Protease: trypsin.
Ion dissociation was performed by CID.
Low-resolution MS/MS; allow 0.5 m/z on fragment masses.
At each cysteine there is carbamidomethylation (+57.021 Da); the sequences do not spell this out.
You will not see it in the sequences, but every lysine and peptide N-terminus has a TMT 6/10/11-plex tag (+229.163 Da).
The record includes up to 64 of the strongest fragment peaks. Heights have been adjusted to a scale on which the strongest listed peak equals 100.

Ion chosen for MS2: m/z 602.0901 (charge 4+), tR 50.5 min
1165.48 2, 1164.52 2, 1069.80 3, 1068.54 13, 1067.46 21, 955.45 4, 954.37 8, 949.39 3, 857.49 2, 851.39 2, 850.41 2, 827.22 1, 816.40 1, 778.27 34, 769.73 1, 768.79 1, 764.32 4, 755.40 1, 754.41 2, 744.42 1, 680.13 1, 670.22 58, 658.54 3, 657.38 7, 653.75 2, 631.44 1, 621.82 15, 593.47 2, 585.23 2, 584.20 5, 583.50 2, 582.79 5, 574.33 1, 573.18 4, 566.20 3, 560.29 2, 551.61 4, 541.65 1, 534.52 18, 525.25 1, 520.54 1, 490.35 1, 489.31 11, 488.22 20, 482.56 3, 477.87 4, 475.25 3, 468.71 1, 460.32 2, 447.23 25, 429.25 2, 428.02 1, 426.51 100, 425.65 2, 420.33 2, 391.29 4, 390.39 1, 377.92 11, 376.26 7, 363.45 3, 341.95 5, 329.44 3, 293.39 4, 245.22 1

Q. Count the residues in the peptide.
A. 18 residues in total.

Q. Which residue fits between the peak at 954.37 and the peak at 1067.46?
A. The gap equals 113.09 and corresponds to leucine or isoleucine (L/I), which has a residue mass of 113.08.

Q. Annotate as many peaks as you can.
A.
* 376.26 = y1
* 489.31 = y2
* 560.29 = y3
* 657.38 = y4
* 754.41 = y5
* 377.92 = y5^2
* 426.51 = y6^2
* 621.82 = y10^2
* 670.22 = y11^2
* 460.32 = b2
* 954.37 = b6
* 1067.46 = b7
* 534.52 = b7^2
* 778.27 = b12^2
* 490.35 = y2 iso1
* 658.54 = y4 iso1
* 755.40 = y5 iso1
* 955.45 = b6 iso1
* 1068.54 = b7 iso1

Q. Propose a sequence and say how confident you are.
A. ETYTDDLPPPPVPPPAIK
Posterior probability: 99%

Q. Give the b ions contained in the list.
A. b2, b6, b7 and b12.

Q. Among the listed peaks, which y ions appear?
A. y1, y2, y3, y4, y5, y6, y10 and y11.